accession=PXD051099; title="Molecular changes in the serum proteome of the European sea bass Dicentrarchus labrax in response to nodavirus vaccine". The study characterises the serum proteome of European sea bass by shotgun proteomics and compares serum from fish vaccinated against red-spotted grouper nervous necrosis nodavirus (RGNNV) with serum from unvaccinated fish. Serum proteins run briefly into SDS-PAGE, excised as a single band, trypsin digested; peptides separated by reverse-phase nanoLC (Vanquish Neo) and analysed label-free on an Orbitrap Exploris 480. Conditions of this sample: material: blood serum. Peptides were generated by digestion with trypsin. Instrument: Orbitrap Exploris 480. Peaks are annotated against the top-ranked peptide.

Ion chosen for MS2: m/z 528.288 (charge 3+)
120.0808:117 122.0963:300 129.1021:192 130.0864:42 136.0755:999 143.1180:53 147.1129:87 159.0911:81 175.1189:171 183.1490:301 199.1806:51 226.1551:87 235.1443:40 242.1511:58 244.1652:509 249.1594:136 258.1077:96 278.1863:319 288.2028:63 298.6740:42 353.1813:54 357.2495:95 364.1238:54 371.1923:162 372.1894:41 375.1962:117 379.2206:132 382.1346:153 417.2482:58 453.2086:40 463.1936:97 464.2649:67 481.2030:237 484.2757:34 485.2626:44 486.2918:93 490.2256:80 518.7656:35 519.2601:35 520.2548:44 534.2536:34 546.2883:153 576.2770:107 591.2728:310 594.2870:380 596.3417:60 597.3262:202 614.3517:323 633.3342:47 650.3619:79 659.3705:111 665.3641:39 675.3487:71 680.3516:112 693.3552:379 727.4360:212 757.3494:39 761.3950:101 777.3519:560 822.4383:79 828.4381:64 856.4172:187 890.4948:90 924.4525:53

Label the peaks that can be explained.
- 147.1129: y1 +K
- 244.1652: y2 +P
- 357.2495: y3 +L
- 486.2918: y4 +E
- 614.3517: y5 +Q
- 727.4360: y6 +I
- 890.4948: y7 +Y
- 382.1346: b3 +EDH
- 481.2030: b4 +V
- 594.2870: b5 +L
- 693.3552: b6 +V
- 856.4172: b7 +Y
- 129.1021: y1-H2O
- 130.0864: y1-NH3
- 226.1551: y2-H2O
- 596.3417: y5-H2O
- 597.3262: y5-NH3
- 298.6740: y5-H2O²⁺
- 364.1238: b3-H2O
- 463.1936: b4-H2O
- 576.2770: b5-H2O
- 675.3487: b6-H2O
- 453.2086: a4
- 665.3641: a6
- 242.1511: internal IQ
- 258.1077: internal QE
- 353.1813: internal IQE-H2O
- 371.1923: internal IQE
- 484.2757: internal IQEL
- 534.2536: internal YIQE
- 136.0755: imm(Y)

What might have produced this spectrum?
* EDHVLVYIQELPK, probability 99%

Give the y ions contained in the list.
y1, y2, y3, y4, y5, y6 and y7.

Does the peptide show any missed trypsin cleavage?
Count: 0.